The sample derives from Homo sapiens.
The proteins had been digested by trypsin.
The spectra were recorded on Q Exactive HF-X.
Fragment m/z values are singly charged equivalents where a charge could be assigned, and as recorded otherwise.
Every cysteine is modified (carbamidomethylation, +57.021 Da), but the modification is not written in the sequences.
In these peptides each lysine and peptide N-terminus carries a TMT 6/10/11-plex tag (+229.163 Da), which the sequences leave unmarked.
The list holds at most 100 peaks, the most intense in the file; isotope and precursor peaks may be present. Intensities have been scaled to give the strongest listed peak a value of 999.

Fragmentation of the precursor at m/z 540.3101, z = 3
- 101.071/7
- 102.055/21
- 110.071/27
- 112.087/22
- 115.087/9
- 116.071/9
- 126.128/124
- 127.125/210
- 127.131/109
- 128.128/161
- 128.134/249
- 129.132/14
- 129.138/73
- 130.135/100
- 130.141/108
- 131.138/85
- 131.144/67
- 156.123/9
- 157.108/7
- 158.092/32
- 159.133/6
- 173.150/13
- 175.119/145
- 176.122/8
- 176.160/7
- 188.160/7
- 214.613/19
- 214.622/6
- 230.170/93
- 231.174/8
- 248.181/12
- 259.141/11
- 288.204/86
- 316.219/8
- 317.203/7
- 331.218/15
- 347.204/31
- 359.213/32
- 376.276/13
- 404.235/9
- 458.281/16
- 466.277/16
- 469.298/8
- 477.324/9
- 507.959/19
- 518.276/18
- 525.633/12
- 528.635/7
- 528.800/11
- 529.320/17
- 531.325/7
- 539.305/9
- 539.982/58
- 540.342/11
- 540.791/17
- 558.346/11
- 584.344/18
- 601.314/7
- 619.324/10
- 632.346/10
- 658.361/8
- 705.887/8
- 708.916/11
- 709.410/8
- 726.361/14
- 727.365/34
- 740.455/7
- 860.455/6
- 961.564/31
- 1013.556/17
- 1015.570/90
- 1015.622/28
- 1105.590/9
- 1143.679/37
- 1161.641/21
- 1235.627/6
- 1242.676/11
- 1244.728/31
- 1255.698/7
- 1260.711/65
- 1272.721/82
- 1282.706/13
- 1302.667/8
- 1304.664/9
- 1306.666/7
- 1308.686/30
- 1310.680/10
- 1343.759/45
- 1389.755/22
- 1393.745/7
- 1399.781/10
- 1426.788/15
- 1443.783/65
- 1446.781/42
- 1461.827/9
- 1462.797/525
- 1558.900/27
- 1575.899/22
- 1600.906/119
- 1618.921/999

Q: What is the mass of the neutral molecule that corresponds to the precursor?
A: By the relation M = (m/z − 1.00728) × 3, M is 1617.908 Da.

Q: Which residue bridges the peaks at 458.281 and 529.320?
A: The distance between the peaks is 71.039, which fits the residue mass of alanine (A), 71.037.

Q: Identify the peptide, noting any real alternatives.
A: EVAEKQEATR, near certain, 99%

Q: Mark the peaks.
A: 175.119 -> y1; 347.204 -> y3; 961.564 -> y6; 1161.641 -> y8; 1260.711 -> y9; 359.213 -> b1; 458.281 -> b2; 529.320 -> b3; 658.361 -> b4; 1015.622 -> b5; 1143.679 -> b6; 1272.721 -> b7; 1343.759 -> b8; 157.108 -> y1-H2O; 158.092 -> y1-NH3; 259.141 -> y2-NH3; 1255.698 -> b7-NH3; 1426.788 -> b9-H2O; 331.218 -> a1; 1244.728 -> a7; 1618.921 -> precursor; 558.346 -> internal AEK; 101.071 -> imm. Q; 102.055 -> imm. E; 112.087 -> imm. R-NH3; 230.170 -> intact tag; 126.128 -> reporter ion; 127.125 -> reporter ion; 127.131 -> reporter ion; 128.128 -> reporter ion; 128.134 -> reporter ion; 129.132 -> reporter ion; 129.138 -> reporter ion; 130.135 -> reporter ion; 130.141 -> reporter ion; 131.138 -> reporter ion; 131.144 -> reporter ion; 176.122 -> y1 isotope; 231.174 -> intact tag isotope

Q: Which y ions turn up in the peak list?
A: y1, y3, y6, y8 and y9.

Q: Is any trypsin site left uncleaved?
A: After K5; 1 in total.

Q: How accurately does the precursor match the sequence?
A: m/z (calc) = 540.3103; error = -0.4 ppm.

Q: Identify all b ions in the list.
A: b1, b2, b3, b4, b5, b6, b7 and b8.